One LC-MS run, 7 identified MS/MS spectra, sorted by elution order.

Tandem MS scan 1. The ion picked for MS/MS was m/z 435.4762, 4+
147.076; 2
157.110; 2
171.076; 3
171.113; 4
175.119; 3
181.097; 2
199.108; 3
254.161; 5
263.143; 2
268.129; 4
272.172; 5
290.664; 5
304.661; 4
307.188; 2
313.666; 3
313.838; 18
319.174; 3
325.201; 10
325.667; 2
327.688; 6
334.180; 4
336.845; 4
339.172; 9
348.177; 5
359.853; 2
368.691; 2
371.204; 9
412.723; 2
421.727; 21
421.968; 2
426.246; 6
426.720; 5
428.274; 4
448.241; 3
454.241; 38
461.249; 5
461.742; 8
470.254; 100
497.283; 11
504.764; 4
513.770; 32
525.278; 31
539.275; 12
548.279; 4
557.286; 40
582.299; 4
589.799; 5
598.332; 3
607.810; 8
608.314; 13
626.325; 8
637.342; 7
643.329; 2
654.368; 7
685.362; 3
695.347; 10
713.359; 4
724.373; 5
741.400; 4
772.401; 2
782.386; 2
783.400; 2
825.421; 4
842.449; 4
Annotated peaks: {"y1 +R": 175.119, "y2 +P": 272.172, "y3 +R": 428.274, "y5 +PE": 654.368, "y5++": 327.688, "y6 +S": 741.400, "y6++": 371.204, "y7 +T": 842.449, "y7++": 421.727, "y8++ +P": 470.254, "y8+++": 313.838, "y9++ +S": 513.770, "y10++ +S": 557.286, "y11++ +T": 607.810, "y12++ +A": 643.329, "b2 +RP": 254.161, "b3 +A": 325.201, "b4 +E": 454.241, "b5 +A": 525.278, "b5++": 263.143, "b6 +T": 626.325, "b6++": 313.666, "b7 +S": 713.359, "y1-H2O": 157.110, "y5-NH3": 637.342, "y5-NH3++": 319.174, "y6-NH3": 724.373, "y7-NH3": 825.421, "y7-H2O++": 412.723, "y8-H2O++": 461.249, "y8-NH3++": 461.742, "y9-H2O++": 504.764, "y10-H2O++": 548.279, "b3-H2O": 307.188, "b6-H2O": 608.314, "b6-H2O++": 304.661, "b7-H2O": 695.347, "b7-H2O++": 348.177, "b8-H2O": 782.386, "a4": 426.246, "a5": 497.283, "a6": 598.332, "a7": 685.362, "internal PT-CO": 171.113, "internal PT-H2O": 181.097, "internal PT": 199.108}
Candidates, best first:
  RPAEATSSPTSPERPR: 99%
Elemental formula: C71H119N25O26

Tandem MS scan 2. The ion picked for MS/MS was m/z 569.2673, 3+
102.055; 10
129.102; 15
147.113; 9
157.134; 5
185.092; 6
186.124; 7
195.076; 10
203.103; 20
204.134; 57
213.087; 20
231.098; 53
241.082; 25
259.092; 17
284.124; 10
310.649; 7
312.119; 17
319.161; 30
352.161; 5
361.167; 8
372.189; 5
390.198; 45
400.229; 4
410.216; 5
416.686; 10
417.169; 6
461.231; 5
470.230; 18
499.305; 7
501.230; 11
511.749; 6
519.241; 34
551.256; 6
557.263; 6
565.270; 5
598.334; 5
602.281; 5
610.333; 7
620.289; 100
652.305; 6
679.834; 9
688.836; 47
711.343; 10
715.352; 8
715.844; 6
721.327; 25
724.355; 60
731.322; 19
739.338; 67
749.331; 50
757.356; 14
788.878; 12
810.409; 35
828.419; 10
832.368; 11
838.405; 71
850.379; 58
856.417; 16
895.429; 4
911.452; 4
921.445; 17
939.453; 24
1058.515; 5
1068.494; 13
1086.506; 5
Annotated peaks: {"y1 +K": 147.113, "y2 +G": 204.134, "y3 +D": 319.161, "y4 +A": 390.198, "y5 +E": 519.241, "y6 +T": 620.289, "y6++": 310.649, "y7 +E": 749.331, "y8 +T": 850.379, "y13++": 688.836, "y14++ +A": 724.355, "y15++ +E": 788.878, "b2 +EE": 259.092, "b8": 856.417, "b10 +TE": 1086.506, "y1-H2O": 129.102, "y2-H2O": 186.124, "y4-H2O": 372.189, "y5-H2O": 501.230, "y6-H2O": 602.281, "y7-H2O": 731.322, "y8-H2O": 832.368, "y8-H2O++": 416.686, "y13-H2O++": 679.834, "y14-H2O++": 715.352, "y14-NH3++": 715.844, "b2-H2O": 241.082, "b3-H2O": 312.119, "b5-H2O": 565.270, "b6-H2O": 652.305, "b7-H2O": 739.338, "b8-H2O": 838.405, "b9-H2O": 939.453, "b9-H2O++": 470.230, "b10-H2O": 1068.494, "a1": 102.055, "a2": 231.098, "a8": 828.419, "a10": 1058.515}
Candidates, best first:
  EEAPRSSVTETEADGK: 99%
Elemental formula: C68H112N20O31

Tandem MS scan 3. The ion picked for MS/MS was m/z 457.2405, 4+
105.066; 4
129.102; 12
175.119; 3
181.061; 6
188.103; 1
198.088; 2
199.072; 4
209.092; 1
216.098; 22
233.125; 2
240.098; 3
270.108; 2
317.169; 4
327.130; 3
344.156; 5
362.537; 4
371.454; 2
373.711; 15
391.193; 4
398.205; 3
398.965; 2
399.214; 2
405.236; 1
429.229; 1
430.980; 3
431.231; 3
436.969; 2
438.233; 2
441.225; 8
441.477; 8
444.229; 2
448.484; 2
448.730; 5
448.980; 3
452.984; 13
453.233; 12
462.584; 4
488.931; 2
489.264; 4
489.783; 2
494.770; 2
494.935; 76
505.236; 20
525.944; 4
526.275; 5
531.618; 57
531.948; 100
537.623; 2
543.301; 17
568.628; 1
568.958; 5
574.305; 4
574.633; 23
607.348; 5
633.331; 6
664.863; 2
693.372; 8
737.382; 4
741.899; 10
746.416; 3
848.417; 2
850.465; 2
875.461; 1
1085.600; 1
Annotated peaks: {"y1 +R": 175.119, "y3 +SE": 391.193, "y4 +N": 505.236, "y5 +K": 633.331, "y5++": 317.169, "y6 +L": 746.416, "y6++": 373.711, "y7 +E": 875.461, "y7++": 438.233, "y8++ +L": 494.770, "y9 +P": 1085.600, "y9++": 543.301, "y9+++": 362.537, "y10++ +K": 607.348, "y10+++": 405.236, "y11++ +D": 664.863, "y12++ +G": 693.372, "y12+++": 462.584, "y13++ +P": 741.899, "y13+++": 494.935, "y13++++": 371.454, "y14+++ +Q": 537.623, "b2 +SQ": 216.098, "b3 +Q": 344.156, "y7-H2O++": 429.229, "b2-H2O": 198.088, "b2-NH3": 199.072, "b3-NH3": 327.130, "a2": 188.103, "precursor-NH3++++": 452.984, "internal PGD": 270.108, "internal PGDK": 398.205, "precursor-NH3++++ iso1": 453.233}
Candidates, best first:
  SQQPGDKPLELKNSER: 99%
Elemental formula: C76H128N24O28

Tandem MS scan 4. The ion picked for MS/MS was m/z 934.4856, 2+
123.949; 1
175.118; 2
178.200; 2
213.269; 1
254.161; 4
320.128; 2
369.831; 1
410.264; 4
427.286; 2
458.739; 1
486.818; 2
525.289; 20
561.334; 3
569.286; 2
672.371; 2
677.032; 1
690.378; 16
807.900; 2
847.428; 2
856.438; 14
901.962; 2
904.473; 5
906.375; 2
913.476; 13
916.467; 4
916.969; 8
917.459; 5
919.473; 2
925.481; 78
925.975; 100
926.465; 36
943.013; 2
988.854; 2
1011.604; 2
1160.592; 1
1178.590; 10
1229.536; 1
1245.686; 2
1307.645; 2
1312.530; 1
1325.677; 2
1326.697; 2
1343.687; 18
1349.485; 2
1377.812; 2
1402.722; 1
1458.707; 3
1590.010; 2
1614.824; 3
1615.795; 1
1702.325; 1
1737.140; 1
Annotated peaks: {"y1 +R": 175.118, "y5": 561.334, "y6 +E": 690.378, "y12": 1343.687, "y13 +D": 1458.707, "y14 +R": 1614.824, "y14++": 807.900, "y15++ +P": 856.438, "b2 +RP": 254.161, "b3 +R": 410.264, "b4 +D": 525.289, "b10": 1178.590, "b11 +E": 1307.645, "b15++": 847.428, "y6-H2O": 672.371, "y12-H2O": 1325.677, "b10-H2O": 1160.592, "precursor-H2O++": 925.481, "precursor-NH3++": 925.975}
Candidates, best first:
  RPRDPEVVNDESSLVR: 90%
Elemental formula: C77H130N26O28

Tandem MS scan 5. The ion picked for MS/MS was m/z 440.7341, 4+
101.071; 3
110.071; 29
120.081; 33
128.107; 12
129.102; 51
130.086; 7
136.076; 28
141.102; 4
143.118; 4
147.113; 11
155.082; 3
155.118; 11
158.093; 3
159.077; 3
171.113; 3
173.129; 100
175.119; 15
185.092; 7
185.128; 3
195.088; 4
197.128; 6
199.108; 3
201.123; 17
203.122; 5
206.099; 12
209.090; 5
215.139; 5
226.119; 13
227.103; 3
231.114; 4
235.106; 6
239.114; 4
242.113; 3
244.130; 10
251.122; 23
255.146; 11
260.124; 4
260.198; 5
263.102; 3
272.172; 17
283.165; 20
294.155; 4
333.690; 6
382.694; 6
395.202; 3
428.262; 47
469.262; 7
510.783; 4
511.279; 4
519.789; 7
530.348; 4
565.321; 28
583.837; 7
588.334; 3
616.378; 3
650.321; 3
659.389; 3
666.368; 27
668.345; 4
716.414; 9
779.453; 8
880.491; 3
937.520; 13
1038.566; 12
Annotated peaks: {"y1 +R": 175.119, "y2 +P": 272.172, "y4 +GV": 428.262, "y5 +H": 565.321, "y5++": 283.165, "y6 +T": 666.368, "y6++": 333.690, "y7 +I": 779.453, "y8 +T": 880.491, "y9 +G": 937.520, "y9++": 469.262, "y10 +T": 1038.566, "y10++": 519.789, "y11++ +K": 583.837, "b2 +TV": 201.123, "y1-NH3": 158.093, "y2-NH3": 255.146, "y10-H2O++": 510.783, "y10-NH3++": 511.279, "a2": 173.129, "internal TG": 159.077, "internal HG": 195.088, "internal VP": 197.128, "internal VM-CO": 203.122, "internal TI": 215.139, "internal VM": 231.114, "internal FD-CO": 235.106, "internal TH": 239.114, "internal TGT-H2O": 242.113, "internal DK": 244.130, "internal TGT": 260.124, "internal FD": 263.102, "internal HGV": 294.155, "internal THGV": 395.202, "imm H": 110.071, "imm F": 120.081}
Candidates, best first:
  TVMFDKTGTITHGVPR: 99%
Elemental formula: C77H126N22O23S

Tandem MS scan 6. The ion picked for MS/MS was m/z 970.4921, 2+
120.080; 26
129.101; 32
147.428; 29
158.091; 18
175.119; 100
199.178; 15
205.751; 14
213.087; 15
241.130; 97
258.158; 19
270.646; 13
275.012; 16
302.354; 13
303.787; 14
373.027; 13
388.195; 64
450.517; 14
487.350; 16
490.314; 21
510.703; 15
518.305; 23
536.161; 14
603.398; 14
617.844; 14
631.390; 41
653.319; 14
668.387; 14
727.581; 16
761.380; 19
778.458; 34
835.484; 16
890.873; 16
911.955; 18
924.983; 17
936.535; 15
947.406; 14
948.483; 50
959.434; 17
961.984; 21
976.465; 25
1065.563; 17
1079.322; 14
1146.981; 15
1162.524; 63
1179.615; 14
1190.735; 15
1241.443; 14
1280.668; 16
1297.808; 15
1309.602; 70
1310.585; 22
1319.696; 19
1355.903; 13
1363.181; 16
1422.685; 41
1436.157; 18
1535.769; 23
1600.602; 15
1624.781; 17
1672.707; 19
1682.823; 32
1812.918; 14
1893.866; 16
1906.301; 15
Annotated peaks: {"y1 +R": 175.119, "y6": 761.380, "y8 +TN": 976.465, "y10 +GE": 1162.524, "y11 +F": 1309.602, "y12 +L": 1422.685, "y13 +L": 1535.769, "y14 +F": 1682.823, "b2 +TR": 258.158, "b4 +FL": 518.305, "b5 +L": 631.390, "b6 +F": 778.458, "b7 +G": 835.484, "b9 +ET": 1065.563, "b10 +N": 1179.615, "y1-NH3": 158.091, "y8-NH3": 959.434, "b2-NH3": 241.130, "b3-NH3": 388.195, "a4": 490.314, "a5": 603.398, "precursor-NH3++": 961.984, "imm F": 120.080}
Candidates, best first:
  TRFLLFGETNQGC[Carbamidomethyl]QIR: 99%
Elemental formula: C84H134N26O25S

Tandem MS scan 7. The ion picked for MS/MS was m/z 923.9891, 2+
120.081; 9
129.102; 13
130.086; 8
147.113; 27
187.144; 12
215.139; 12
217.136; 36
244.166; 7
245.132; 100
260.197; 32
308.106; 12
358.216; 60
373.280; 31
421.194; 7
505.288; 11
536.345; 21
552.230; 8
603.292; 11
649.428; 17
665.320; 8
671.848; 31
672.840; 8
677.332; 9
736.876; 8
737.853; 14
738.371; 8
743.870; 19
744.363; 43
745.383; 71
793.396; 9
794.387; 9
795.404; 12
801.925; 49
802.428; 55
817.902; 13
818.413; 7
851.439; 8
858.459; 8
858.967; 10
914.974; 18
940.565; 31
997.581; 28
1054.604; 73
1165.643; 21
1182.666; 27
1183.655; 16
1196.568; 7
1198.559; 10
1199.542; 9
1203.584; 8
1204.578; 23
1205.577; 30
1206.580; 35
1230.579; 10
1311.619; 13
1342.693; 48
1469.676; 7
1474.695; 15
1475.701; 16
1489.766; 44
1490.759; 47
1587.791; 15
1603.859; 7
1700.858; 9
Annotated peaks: {"y1 +K": 147.113, "y2 +L": 260.197, "y3 +L": 373.280, "y4 +Y": 536.345, "y5 +L": 649.428, "y8 +PGH": 940.565, "y9 +G": 997.581, "y10 +G": 1054.604, "y11 +Q": 1182.666, "y12 +C[Carbamidomethyl]": 1342.693, "y12++": 671.848, "y13 +F": 1489.766, "y13++": 745.383, "y14++ +I": 801.925, "y15++ +L": 858.459, "b2 +ML": 245.132, "b3 +I": 358.216, "b4 +F": 505.288, "b5 +C[Carbamidomethyl]": 665.320, "b11": 1198.559, "b12 +L": 1311.619, "b13 +Y": 1474.695, "b13++": 737.853, "b14 +L": 1587.791, "b14++": 794.387, "b15 +L": 1700.858, "y1-H2O": 129.102, "y1-NH3": 130.086, "y11-NH3": 1165.643, "y13-NH3++": 736.876, "a2": 217.136, "precursor-H2O++": 914.974, "internal FC[Carbamidomethyl]": 308.106, "imm F": 120.081, "y14++ iso1": 802.428, "y15++ iso1": 858.967, "b13 iso1": 1475.701, "y13 iso1": 1490.759}
Candidates, best first:
  MLIFC[Carbamidomethyl]QGGPGHLYLLK: 99%
Elemental formula: C86H135N21O20S2

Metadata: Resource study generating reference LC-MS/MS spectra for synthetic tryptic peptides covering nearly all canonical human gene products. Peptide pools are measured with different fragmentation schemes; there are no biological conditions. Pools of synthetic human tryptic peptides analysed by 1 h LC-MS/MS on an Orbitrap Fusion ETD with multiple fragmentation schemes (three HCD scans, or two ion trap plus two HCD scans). Conditions of this sample: run type: standard. The fragmentation method was HCD. Material: synthetic peptides.